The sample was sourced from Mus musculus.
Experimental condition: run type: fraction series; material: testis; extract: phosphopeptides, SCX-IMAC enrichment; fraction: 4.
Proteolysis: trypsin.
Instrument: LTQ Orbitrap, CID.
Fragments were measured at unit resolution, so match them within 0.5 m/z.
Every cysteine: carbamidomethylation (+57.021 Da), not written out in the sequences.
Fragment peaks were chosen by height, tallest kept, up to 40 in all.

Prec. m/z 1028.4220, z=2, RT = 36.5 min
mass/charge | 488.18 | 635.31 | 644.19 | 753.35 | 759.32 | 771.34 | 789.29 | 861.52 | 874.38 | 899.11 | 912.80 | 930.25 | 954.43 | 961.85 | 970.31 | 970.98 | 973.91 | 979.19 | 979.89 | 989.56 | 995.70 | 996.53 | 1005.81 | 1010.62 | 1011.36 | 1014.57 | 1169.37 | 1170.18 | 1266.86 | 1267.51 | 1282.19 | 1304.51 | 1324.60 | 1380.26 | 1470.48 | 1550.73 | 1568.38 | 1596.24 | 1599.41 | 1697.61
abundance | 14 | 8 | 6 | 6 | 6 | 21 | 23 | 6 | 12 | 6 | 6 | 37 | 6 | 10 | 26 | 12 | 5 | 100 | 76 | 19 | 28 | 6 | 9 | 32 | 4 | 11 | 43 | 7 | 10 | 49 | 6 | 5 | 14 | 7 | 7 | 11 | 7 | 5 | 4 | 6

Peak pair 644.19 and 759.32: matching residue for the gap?
It works out to 115.13, which fits aspartate (D) (residue mass 115.03).

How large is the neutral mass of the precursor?
It is 2054.829 Da, since (m/z − 1.00728) × 2 gives that value.

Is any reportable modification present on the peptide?
Yes, this peptide carries phosphorylation on S10.

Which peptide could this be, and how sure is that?
SDVGTSELPS[+79.9663]EDDGVEPSR (0.98)

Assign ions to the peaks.
979.19: prec-H3PO4 2+
1267.51: y11
1169.37: y11-H3PO4
789.29: b8
771.34: b8-H2O
488.18: y4
874.38: y8
1470.48: b15-H3PO4
1170.18: y11-H3PO4 isotope
1568.38: b15
644.19: y6
759.32: y7

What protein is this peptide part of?
C2 domain-containing protein 3 (C2cd3, Q52KB6), residues 444 to 462.

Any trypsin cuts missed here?
The peptide contains none.